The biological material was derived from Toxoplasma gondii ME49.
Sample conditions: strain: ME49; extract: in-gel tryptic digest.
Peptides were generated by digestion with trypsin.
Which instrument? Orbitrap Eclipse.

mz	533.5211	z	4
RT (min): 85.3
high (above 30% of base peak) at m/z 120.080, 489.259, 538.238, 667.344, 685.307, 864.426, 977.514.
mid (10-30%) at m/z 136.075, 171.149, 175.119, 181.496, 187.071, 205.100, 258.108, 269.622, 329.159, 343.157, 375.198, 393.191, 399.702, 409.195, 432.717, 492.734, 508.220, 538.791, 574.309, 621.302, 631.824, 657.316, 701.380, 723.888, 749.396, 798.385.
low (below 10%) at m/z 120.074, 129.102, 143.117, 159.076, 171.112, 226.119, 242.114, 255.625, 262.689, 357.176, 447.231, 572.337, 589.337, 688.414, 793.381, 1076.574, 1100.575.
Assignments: {"175.12": "y1", "393.19": "y3", "508.22": "y4", "621.30": "y5", "749.40": "y6", "375.20": "y6^2", "864.43": "y7", "432.72": "y7^2", "977.51": "y8", "489.26": "y8^2", "1076.57": "y9", "538.79": "y9^2", "574.31": "y10^2", "631.82": "y11^2", "667.34": "y12^2", "723.89": "y13^2", "409.20": "b3", "205.10": "b3^2", "538.24": "b4", "269.62": "b4^2", "685.31": "b5", "343.16": "b5^2", "798.39": "b6", "399.70": "b6^2", "492.73": "b8^2", "657.32": "a5", "143.12": "internal AV-CO", "159.08": "internal AD-CO", "171.11": "internal AV", "187.07": "internal AD", "258.11": "internal ADA", "357.18": "internal ADAV", "120.08": "imm. F"}
Candidates, best first: {"RHDEFLADAVIDKLDSMR": 0.99}
Elemental formula: C91H147N27O30S; Theoretical neutral mass: 2130.0528 Da; Explained intensity: 83%; Backbone bonds with an ion: 14 of 17; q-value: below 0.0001; Observed mass: 2130.055 Da; Order not fixed by the main ion series: R1-D3, S16-M17